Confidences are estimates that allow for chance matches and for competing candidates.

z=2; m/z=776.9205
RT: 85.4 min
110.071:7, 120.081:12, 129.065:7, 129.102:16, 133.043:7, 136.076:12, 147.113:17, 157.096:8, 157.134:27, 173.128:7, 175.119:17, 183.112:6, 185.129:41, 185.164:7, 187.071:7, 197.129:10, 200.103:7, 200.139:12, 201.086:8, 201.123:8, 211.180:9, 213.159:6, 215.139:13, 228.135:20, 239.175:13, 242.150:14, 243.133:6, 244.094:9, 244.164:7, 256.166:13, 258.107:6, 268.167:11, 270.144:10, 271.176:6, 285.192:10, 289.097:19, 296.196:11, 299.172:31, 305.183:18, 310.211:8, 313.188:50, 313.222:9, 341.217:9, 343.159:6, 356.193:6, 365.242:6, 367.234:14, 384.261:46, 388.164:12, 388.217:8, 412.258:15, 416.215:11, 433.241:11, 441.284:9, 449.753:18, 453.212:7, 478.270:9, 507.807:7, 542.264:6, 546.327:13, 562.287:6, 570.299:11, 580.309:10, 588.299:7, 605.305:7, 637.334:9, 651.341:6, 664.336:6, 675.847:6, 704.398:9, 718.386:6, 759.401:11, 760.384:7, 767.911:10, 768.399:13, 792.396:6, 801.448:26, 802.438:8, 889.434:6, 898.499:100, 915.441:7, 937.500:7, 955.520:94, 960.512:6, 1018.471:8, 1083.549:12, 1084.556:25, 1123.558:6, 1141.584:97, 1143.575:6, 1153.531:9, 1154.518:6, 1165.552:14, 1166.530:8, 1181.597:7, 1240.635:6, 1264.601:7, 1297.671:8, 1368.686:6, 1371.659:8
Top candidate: ALAGVGEGPPGTLQGTK
Est. probability: 99%
Elemental formula: C67H113N19O23
Calculated monoisotopic mass: 1551.8257 Da
Intensity explained: 62%
Backbone bonds with an ion: 13 of 16
Measured neutral mass: 1551.826 Da
Order not shown by the fragments: A1-L2, G11-T12, G15-T16
What each peak is: 898.499: y9 | 1141.584: y12 | 955.520: y10 | 313.188: b4 | 384.261: a5 | 185.129: b2 | 299.172: internal-LQG | 157.134: a2 | 801.448: y8 | 1084.556: y11 | 228.135: internal-AGV | 449.753: y9 2+ | 305.183: y3 | 147.113: y1 | 129.102: y1-H2O | 412.258: b5 | 242.150: internal-LQ | 256.166: b3 | 546.327: y5 | 768.399: precursor-NH3 2+ | 215.139: internal-TL | 416.215: y4-NH3 | 433.241: y4 | 197.129: internal-TL-H2O | 580.309: b7-H2O | 767.911: precursor-H2O 2+ | 285.192: a4 | 637.334: b8-H2O | 704.398: y7 | 244.094: internal-GEG | 341.217: internal-LAGV | 1297.671: y14 | 157.096: internal-GV | 187.071: internal-GE | 129.065: internal-AG | 675.847: y15-H2O 2+ | 562.287: y12-H2O 2+ | 343.159: internal-GVGE

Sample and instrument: The origin of the sample is Homo sapiens. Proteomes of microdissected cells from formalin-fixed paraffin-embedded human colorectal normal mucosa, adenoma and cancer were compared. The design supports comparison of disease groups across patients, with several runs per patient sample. Conditions of this sample: material: colorectal tissue, microdissected cells (FFPE); clinical group: adenoma. The experiment used HCD for fragmentation.